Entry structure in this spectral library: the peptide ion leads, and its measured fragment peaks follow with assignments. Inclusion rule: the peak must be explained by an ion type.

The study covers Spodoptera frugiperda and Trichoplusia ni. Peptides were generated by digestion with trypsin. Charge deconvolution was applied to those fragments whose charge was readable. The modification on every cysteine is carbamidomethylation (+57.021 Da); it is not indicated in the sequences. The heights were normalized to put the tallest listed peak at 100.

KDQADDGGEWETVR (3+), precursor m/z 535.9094
- 158.093	12 = y1-17
- 159.092	100 = Imm-W
- 173.129	8 = internal TV-28
- 175.119	72 = y1
- 187.071	14 = internal AD
- 201.123	15 = internal TV
- 216.099	8 = internal DQ-28
- 226.119	6 = b2-18
- 244.093	9 = internal DQ
- 244.130	11 = b2
- 257.161	11 = y2-17
- 274.187	35 = y2
- 316.130	6 = internal EW
- 337.170	26 = y5-17^2+
- 375.235	58 = y3
- 443.225	7 = b4
- 504.278	78 = y4
- 558.254	9 = b5
- 690.358	70 = y5
- 787.317	14 = b8
- 819.403	6 = y6
- 898.357	9 = b9-18
- 916.364	17 = b9
ID confidence: 99%

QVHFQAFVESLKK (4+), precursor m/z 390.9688
- 110.072	13 = Imm-H
- 120.081	100 = Imm-F
- 129.102	51 = y1-18
- 130.086	7 = y1-17
- 147.113	12 = y1
- 173.128	3 = internal SL-28
- 183.113	5 = internal SL-18
- 191.118	7 = internal AF-28
- 201.123	37 = internal SL
- 210.124	2 = b2-18
- 219.114	4 = internal AF
- 219.149	15 = internal FV-28
- 229.118	6 = internal VE
- 238.166	2 = y4^2+
- 242.186	4 = internal LK
- 247.144	3 = internal FV
- 257.197	3 = y2-18
- 275.207	11 = y2
- 285.134	2 = internal HF
- 316.150	3 = internal VES
- 348.166	23 = b3-17
- 365.192	2 = b3
- 388.292	3 = y3
- 413.193	2 = internal HFQ
- 475.324	15 = y4
- 495.234	12 = b4-17
- 512.262	13 = b4
- 586.355	14 = y5-18
- 604.365	20 = y5
- 622.305	17 = b5-18
- 623.293	16 = b5-17
- 693.347	21 = b6-18
- 694.330	14 = b6-17
- 703.434	14 = y6
- 711.353	2 = b6
- 840.412	4 = b7-18
- 841.401	3 = b7-17
- 850.504	2 = y7
ID confidence: 99%